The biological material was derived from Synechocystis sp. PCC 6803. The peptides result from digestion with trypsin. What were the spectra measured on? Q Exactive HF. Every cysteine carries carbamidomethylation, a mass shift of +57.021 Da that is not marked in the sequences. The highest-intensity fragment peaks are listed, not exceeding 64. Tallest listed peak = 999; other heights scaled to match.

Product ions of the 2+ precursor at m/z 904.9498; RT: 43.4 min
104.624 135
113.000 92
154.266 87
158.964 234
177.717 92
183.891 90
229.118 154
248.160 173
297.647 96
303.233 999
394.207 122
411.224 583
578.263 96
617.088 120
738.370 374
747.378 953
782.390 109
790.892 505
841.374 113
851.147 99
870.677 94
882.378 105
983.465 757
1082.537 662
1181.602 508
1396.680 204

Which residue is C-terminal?
K, lysine.

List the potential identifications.
IDSPGGTVVDSQEIYTK (high, 99%)

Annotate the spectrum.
[(248.16, "y2"), (411.22, "y3"), (983.47, "y8"), (1082.54, "y9"), (1181.60, "y10"), (1396.68, "y13"), (747.38, "y14(2+)"), (790.89, "y15(2+)"), (229.12, "b2"), (738.37, "y14-H2O(2+)")]

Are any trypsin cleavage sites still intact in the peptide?
No missed cleavages.